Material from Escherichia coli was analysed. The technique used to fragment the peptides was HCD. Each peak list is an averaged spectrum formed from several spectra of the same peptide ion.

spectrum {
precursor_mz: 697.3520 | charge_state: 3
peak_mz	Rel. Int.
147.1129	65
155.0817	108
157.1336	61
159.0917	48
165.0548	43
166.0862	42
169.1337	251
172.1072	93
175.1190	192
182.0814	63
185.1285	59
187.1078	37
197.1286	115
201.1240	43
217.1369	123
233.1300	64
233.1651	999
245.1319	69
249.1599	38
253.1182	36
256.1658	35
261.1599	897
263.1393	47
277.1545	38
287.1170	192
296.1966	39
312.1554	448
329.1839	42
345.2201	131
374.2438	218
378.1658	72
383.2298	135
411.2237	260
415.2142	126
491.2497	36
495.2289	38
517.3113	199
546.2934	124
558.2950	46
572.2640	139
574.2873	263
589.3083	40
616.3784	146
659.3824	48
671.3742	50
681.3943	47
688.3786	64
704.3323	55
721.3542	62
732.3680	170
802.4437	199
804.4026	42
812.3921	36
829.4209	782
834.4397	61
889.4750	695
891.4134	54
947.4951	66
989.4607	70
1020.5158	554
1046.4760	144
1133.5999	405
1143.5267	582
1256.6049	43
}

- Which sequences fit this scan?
  FIPVDVYIPGC(cam)PPRPEAY [near certain]

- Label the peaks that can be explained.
  y1+ = 182.0814, y2+ = 253.1182, y6+ = 732.3680, y7+ = 829.4209, y7++ = 415.2142, y8+ = 989.4607, y8++ = 495.2289, y9+ = 1046.4760, y10+ = 1143.5267, y10++ = 572.2640, y11+ = 1256.6049, b2+ = 261.1599, b6+ = 671.3742, b7+ = 834.4397, y7-NH3+ = 812.3921, a2+ = 233.1651, internal PG = 155.0817, internal PV-CO = 169.1337, internal PV = 197.1286, internal YI-CO = 249.1599, internal VY = 263.1393, internal YI = 277.1545, internal PVD = 312.1554, internal DVY = 378.1658, internal PVDV = 411.2237, internal DVYI = 491.2497, internal PVDVY = 574.2873

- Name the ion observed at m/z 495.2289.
  For m/z 495.2289, the assignment is y8++: the last 8 residues (CPPRPEAY), charge 2+.

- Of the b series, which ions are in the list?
  b2, b6 and b7.

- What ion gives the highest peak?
  The peak at m/z 233.1651 is the ion a2+, which here means the first 2 residues (FI), charge 1+, minus CO.

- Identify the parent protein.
  NADH-quinone oxidoreductase subunit B (nuoB, P0AFC7), residues 148 to 165.